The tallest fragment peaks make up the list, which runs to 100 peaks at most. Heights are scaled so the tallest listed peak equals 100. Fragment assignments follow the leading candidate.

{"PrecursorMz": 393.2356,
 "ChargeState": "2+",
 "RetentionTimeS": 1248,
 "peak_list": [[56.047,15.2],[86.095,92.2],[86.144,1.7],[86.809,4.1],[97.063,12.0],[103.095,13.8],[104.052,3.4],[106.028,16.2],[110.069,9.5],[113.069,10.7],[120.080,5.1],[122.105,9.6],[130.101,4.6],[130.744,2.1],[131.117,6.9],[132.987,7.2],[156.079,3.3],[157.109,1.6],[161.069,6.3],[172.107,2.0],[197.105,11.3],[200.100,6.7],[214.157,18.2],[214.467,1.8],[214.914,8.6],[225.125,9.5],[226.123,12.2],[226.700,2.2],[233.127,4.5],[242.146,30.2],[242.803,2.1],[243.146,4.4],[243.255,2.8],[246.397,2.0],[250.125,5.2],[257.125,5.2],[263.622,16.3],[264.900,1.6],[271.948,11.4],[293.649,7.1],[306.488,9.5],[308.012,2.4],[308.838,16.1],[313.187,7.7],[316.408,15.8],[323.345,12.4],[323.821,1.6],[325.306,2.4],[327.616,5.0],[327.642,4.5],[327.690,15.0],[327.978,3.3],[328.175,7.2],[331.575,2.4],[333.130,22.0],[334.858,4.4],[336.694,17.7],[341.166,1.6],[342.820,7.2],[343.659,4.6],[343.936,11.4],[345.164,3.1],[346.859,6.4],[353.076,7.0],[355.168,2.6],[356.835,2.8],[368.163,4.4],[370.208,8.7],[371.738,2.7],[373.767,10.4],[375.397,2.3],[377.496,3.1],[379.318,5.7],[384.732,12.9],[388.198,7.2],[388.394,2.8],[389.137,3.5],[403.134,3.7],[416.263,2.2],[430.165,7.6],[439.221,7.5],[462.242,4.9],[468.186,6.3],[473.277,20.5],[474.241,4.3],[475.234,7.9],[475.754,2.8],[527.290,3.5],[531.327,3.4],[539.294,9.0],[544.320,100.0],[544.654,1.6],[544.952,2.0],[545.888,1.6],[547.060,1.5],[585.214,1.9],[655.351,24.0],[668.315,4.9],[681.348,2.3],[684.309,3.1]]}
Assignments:
mz,ion
416.263,y3 +QLR
473.277,y4 +G
544.320,y5 +A
336.694,y6++ +Q
242.146,b2 +LQ
313.187,b3 +A
370.208,b4 +G
157.109,y1-H2O
527.290,y5-NH3
655.351,y6-NH3
328.175,y6-NH3++
225.125,b2-NH3
214.157,a2
257.125,QAG internal
86.095,L/I immonium
Match: LQAGQLR
Confidence: 0.80
Neutral mass: 784.457 Da

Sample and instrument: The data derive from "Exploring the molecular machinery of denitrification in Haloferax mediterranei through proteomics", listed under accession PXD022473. Sample: Haloferax mediterranei ATCC 33500. Conditions of this sample: strain: R-4 (ATCC 33500); material: membrane fraction (detergent micelles); genotype: wild type; treatment: anaerobic with 50 mM nitrate (denitrifying); time: 6 days anaerobic incubation; medium: 20% salt water with 0.5% yeast extract; extract: Triton X-100 solubilised membrane proteins; method: reversed-phase peptide LC, positive ESI QTOF, Auto MS/MS. The proteins had been digested by trypsin. MS/MS fragmentation: CID.